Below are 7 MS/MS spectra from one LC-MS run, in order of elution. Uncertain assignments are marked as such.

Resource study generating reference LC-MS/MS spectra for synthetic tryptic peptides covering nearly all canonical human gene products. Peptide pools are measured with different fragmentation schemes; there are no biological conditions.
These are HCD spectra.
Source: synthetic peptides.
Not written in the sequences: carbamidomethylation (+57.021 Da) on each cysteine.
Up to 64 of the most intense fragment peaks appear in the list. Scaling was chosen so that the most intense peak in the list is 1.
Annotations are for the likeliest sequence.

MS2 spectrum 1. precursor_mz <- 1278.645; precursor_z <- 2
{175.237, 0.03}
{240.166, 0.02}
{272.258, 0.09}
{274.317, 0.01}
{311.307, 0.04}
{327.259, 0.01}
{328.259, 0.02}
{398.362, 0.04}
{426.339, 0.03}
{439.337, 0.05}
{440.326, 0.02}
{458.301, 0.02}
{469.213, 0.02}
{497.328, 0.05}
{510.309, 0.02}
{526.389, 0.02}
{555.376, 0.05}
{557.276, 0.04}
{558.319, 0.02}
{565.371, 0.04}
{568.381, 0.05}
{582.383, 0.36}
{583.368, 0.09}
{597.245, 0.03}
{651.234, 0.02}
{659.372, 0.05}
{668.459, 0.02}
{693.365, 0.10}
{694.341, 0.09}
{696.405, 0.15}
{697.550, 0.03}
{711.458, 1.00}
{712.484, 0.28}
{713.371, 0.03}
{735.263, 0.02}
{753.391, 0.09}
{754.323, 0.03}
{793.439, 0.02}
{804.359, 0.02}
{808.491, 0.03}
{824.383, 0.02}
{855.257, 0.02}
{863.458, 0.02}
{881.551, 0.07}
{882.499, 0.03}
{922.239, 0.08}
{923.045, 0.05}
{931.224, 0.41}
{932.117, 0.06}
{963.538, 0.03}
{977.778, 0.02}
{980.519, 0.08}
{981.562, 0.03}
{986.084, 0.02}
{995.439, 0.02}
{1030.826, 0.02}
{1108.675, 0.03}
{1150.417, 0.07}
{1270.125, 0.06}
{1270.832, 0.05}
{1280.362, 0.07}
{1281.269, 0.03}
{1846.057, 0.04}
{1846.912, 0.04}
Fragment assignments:
1270.125	prec-NH3^2
Assignment: AVSPAAAQPPSPSSAEKPGDEPGRPR
Estimated probability: 0.60
Close rivals: none of these, probability 0.40

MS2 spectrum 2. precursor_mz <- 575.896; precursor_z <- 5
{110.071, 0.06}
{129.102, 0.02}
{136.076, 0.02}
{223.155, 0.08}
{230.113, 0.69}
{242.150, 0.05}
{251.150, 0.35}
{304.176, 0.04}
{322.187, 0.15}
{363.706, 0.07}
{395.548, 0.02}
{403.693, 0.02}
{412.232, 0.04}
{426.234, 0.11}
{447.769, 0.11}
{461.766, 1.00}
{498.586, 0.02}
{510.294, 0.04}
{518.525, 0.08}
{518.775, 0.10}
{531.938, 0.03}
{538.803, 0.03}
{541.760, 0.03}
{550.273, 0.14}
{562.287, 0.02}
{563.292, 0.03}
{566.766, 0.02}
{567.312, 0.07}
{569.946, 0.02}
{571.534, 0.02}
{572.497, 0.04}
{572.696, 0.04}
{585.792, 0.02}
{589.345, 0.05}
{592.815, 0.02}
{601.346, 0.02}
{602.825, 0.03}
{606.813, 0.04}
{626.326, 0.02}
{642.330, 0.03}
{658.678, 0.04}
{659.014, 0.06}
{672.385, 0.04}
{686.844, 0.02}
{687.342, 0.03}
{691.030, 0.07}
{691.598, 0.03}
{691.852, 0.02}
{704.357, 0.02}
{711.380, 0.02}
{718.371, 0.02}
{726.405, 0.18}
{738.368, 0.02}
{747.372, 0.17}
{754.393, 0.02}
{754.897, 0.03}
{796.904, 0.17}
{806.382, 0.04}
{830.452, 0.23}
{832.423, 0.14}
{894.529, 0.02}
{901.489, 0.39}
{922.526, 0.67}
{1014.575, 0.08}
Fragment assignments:
718.371	y6
602.825	y10^2
747.372	y13^2 +SSD
498.586	y13^3
796.904	y14^2 +V
832.423	y15^2 +A
242.150	b2 +IQ
550.273	b10^2
606.813	b11^2 +I
642.330	b12^2 +A
129.102	y1-H2O
738.368	y13-H2O^2
541.760	b10-NH3^2
572.497	prec-NH3^5
110.071	imm. H
572.696	prec-NH3^5 13C
Assignment: IQESSPTKNNIAVSSDHHVISQLQDK
Estimated probability: 0.90
Chemical formula: C121H199N37O44; Order not fixed by the main ion series: I1-Q2, E3-N10, S14-D16, H17-I20, S21-K26

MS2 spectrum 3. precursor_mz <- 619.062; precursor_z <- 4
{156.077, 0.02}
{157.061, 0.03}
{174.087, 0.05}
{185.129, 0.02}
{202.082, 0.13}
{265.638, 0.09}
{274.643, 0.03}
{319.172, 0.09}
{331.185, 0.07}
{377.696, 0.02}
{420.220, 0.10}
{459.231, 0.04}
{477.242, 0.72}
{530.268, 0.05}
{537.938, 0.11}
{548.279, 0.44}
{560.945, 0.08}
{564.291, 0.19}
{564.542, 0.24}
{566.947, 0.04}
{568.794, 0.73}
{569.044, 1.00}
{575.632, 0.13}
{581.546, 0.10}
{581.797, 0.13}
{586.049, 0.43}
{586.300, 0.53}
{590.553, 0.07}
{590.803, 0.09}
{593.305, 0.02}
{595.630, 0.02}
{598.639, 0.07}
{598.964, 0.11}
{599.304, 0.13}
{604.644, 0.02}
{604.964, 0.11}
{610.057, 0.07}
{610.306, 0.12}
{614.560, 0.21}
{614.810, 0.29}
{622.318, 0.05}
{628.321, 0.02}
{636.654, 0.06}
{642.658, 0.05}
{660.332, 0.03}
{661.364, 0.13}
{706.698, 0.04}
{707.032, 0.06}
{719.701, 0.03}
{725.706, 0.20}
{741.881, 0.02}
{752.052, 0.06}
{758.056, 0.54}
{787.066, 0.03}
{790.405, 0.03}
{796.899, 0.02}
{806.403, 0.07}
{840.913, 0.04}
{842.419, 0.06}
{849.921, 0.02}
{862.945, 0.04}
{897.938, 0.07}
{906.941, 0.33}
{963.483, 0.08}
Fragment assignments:
319.172	y3 +GSR
420.220	y4 +T
477.242	y5 +G
548.279	y6 +A
274.643	y6^2
661.364	y7 +L
331.185	y7^2
790.405	y8 +E
706.698	y21^3
725.706	y22^3 +G
758.056	y23^3 +P
568.794	y23^4
787.066	y24^3 +S
590.553	y24^4
202.082	b3 +GGS
842.419	b18^2
906.941	b19^2 +E
604.964	b19^3
963.483	b20^2 +L
642.658	b20^3
459.231	y5-H2O
530.268	y6-H2O
265.638	y6-H2O^2
897.938	b19-H2O^2
174.087	a3
614.560	prec-H2O^4
614.810	prec-NH3^4
185.129	int(LA)
569.044	y23^4 13C
590.803	y24^4 13C
707.032	y21^3 13C
Assignment: GGSPGSDRVSETGKGPTLELAGTGSR
Estimated probability: 0.90
Chemical formula: C100H169N33O40; Order not fixed by the main ion series: S6-L18, G24-R26

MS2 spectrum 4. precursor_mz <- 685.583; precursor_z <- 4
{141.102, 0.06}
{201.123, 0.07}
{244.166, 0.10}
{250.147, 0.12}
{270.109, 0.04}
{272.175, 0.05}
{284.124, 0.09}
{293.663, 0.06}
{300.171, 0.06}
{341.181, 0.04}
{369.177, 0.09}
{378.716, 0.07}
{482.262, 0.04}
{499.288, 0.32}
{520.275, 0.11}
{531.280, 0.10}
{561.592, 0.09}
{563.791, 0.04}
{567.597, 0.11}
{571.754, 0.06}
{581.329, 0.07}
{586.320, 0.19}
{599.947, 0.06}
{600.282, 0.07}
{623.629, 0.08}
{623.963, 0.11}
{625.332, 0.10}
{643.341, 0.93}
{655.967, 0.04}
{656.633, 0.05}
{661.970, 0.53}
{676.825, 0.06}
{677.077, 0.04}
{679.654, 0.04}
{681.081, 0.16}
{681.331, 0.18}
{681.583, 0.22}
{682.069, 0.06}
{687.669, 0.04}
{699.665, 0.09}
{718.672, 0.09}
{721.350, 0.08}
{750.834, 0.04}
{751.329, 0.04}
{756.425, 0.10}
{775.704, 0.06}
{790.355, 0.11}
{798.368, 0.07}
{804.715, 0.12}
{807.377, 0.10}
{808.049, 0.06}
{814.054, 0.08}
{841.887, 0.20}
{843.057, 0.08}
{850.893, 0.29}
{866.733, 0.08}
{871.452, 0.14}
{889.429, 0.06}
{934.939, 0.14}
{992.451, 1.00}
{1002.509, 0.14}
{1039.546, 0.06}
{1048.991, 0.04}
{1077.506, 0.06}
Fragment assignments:
244.166	y2 +PK
499.288	y5 +PAS
250.147	y5^2
586.320	y6 +S
293.663	y6^2
643.341	y7 +G
756.425	y8 +L
378.716	y8^2
871.452	y9 +D
1039.546	y11 +PA
520.275	y11^2
563.791	y12^2 +S
814.054	y24^3
300.171	b2 +LW
750.834	b13^2
807.377	b14^2 +L
850.893	b15^2 +S
567.597	b15^3
599.947	b16^3 +P
934.939	b17^2 +A
623.629	b17^3
992.451	b18^2 +D
661.970	b18^3
1048.991	b19^2 +L
699.665	b19^3
1077.506	b20^2 +G
718.672	b20^3
482.262	y5-NH3
625.332	y7-H2O
798.368	b14-H2O^2
841.887	b15-H2O^2
272.175	a2
681.081	prec-H2O^4
681.331	prec-NH3^4
201.123	int(SL)
284.124	int(PAD)
600.282	b16^3 13C
623.963	b17^3 13C
681.583	prec-NH3^4 13C
751.329	b13^2 13C
Assignment: LWQGHHATESEHSLSPADLGSPASPK
Estimated probability: 0.90
Chemical formula: C119H179N35O40; Order not fixed by the main ion series: L1-W2, Q3-S13, P22-S24, P25-K26

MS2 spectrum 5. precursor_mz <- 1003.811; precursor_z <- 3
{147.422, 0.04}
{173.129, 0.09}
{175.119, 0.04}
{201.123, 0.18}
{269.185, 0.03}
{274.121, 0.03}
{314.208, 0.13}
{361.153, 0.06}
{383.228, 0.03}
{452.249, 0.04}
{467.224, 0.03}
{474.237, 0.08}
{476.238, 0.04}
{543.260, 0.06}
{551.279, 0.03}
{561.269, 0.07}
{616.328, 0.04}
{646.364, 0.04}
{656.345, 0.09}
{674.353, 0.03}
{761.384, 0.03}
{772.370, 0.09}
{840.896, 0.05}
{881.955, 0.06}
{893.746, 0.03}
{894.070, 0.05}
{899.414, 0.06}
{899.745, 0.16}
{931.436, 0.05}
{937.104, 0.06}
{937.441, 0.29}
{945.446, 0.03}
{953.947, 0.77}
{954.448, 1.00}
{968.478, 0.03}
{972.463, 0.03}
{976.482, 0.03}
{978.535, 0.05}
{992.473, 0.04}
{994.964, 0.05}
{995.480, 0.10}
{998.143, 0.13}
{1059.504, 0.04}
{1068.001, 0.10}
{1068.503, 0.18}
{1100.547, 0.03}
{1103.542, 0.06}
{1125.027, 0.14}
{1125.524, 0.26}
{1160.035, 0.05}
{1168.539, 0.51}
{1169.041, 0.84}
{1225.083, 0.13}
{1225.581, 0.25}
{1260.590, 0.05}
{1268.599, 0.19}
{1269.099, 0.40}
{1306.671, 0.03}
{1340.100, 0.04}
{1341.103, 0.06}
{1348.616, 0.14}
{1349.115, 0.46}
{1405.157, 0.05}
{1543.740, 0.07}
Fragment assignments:
175.119	y1 +R
467.224	y3 +YE
1100.547	y9
1543.740	y13
772.370	y13^2
840.896	y14^2 +H
953.947	y16^2 +PE
1068.001	y18^2 +EV
1125.027	y19^2 +N
1168.539	y20^2 +S
1225.083	y21^2 +I
1268.599	y22^2 +S
1348.616	y23^2 +C
899.414	y23^3
1405.157	y24^2 +I
937.104	y24^3
201.123	b2 +SL
314.208	b3 +I
474.237	b4 +C
561.269	b5 +S
674.353	b6 +I
761.384	b7 +S
1103.542	b10 +NEV
1160.035	y20-NH3^2
1340.100	y23-NH3^2
543.260	b5-H2O
656.345	b6-H2O
994.964	b18-H2O^2
173.129	a2
646.364	a6
998.143	prec-NH3^3
274.121	int(IC)
361.153	int(ICS)
383.228	int(VSPV)
899.745	y23^3 13C
954.448	y16^2 13C
1068.503	y18^2 13C
1125.524	y19^2 13C
1169.041	y20^2 13C
1225.581	y21^2 13C
1269.099	y22^2 13C
Assignment: SLICSISNEVPEHPCVSPVSNHVYER
Estimated probability: 0.99
Chemical formula: C128H201N37O43S2; Order not fixed by the main ion series: S1-L2, E9-V10, P11-E12, P14-S17, P18-V23, Y24-E25

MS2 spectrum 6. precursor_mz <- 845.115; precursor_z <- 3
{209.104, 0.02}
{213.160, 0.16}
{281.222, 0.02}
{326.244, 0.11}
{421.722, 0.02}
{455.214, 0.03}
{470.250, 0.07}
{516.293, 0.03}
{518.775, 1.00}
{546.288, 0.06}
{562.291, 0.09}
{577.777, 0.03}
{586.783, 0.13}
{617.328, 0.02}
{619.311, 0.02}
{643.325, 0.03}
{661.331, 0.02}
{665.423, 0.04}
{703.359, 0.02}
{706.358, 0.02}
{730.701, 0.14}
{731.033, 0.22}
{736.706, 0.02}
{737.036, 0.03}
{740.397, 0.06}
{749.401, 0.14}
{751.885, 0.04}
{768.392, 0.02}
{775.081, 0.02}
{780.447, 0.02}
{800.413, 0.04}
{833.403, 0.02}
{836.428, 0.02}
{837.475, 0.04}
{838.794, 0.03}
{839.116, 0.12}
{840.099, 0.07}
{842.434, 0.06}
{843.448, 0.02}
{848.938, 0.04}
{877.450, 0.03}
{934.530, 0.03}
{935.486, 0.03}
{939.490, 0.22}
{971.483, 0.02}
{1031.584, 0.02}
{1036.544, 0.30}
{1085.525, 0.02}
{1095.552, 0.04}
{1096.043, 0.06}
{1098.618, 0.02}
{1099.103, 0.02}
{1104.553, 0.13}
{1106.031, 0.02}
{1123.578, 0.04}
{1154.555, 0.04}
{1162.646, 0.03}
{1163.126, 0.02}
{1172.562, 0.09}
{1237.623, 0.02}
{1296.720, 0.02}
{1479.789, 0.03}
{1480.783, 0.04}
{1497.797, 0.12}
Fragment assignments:
546.288	y6
617.328	y7 +A
842.434	y9 +PQ
421.722	y9^2
939.490	y10 +P
470.250	y10^2
1036.544	y11 +P
518.775	y11^2
1123.578	y12 +S
562.291	y12^2
1237.623	y13 +N
619.311	y13^2
703.359	y15^2 +PA
751.885	y16^2 +P
800.413	y17^2 +P
848.938	y18^2 +P
877.450	y19^2 +G
1104.553	y23^2
736.706	y23^3
213.160	b2 +VL
326.244	b3 +I
665.423	b6 +PLE
780.447	b7 +D
837.475	b8 +G
934.530	b9 +P
1031.584	b10 +P
1296.720	b13 +PPA
1497.797	b15 +NS
1095.552	y23-H2O^2
1096.043	y23-NH3^2
1479.789	b15-H2O
1480.783	b15-NH3
839.116	prec-H2O^3
455.214	int(PLED)
737.036	y23^3 13C
Assignment: VLIPLEDGPPPPANSPPPQAPAGSSK
Estimated probability: 0.99
Chemical formula: C114H181N29O36; Order not fixed by the main ion series: V1-L2, P4-E6, P12-A13, P18-Q19, P21-K26

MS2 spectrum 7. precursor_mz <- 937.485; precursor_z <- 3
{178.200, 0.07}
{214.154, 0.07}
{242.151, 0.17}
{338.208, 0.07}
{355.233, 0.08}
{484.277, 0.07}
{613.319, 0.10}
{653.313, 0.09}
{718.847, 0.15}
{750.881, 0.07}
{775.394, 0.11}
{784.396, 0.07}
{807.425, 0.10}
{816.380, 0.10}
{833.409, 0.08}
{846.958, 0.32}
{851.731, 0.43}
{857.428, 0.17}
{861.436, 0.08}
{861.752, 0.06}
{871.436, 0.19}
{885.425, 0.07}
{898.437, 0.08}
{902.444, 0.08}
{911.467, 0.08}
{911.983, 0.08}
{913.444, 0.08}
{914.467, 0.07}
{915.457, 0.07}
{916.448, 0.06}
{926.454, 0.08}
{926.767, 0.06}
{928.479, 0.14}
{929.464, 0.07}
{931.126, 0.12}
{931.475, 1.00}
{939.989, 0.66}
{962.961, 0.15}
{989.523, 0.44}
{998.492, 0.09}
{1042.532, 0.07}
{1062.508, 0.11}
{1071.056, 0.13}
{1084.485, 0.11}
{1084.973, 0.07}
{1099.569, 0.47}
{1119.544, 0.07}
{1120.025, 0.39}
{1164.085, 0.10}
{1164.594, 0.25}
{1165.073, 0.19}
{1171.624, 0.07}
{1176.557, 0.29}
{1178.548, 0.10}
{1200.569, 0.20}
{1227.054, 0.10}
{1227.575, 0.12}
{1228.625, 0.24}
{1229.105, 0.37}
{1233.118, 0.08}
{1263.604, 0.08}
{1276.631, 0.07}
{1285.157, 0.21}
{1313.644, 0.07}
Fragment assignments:
846.958	y16^2
939.989	y18^2 +GE
989.523	y19^2 +V
1071.056	y20^2 +Y
1099.569	y21^2 +G
1164.085	y22^2 +E
1285.157	y24^2 +IE
242.151	b2 +QL
355.233	b3 +I
484.277	b4 +E
613.319	b5 +E
833.409	b7 +GY
1276.631	y24-NH3^2
338.208	b3-NH3
653.313	b6-NH3
816.380	b7-NH3
914.467	b8-H2O
915.457	b8-NH3
214.154	a2
931.475	prec-H2O^3
1164.594	y22^2 13C
Assignment: QLIEEGYVGEPLVCEVQVHGGSLLGK
Estimated probability: 0.90
Chemical formula: C124H200N32O40S; Order not fixed by the main ion series: Q1-L2, G9-E10, P11-K26